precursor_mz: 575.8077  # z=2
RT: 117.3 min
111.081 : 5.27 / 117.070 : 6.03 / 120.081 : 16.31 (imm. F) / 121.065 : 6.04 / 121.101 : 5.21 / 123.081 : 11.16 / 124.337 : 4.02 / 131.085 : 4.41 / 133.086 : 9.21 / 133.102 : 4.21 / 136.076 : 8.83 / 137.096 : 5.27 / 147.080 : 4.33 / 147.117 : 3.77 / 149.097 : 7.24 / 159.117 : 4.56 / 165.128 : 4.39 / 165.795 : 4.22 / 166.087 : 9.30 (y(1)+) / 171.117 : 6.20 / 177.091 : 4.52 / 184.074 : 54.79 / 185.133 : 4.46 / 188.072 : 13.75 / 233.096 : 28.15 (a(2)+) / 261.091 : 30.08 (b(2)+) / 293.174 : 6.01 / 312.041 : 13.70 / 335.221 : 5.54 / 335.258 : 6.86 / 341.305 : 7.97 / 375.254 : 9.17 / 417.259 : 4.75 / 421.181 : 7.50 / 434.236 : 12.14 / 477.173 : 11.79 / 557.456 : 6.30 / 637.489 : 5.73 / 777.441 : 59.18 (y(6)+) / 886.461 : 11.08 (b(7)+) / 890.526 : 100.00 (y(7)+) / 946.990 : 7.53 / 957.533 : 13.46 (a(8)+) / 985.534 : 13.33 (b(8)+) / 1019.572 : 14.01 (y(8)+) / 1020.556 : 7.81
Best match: MELGLRWVF
Confidence: 0.99
Mods: none | Molecular formula: C55H83N13O12S | Monoisotopic mass: 1149.6005 Da | Precursor error: +0.3 ppm | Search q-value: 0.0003 | Protein match: Immunoglobulin heavy variable 3-21 (IGHV3-21, A0A0B4J1V1) | Organism: Homo sapiens | Precursor neutral mass: 1149.601 Da

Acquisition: Species: Homo sapiens. Sample details: material: primary tumor tissue (sigmoid colon); clinical group: colon adenocarcinoma; extract: HLA class I peptides (W6/32 immunoprecipitation). The workflow contained no protease digestion step. Data were collected on Orbitrap Ascend.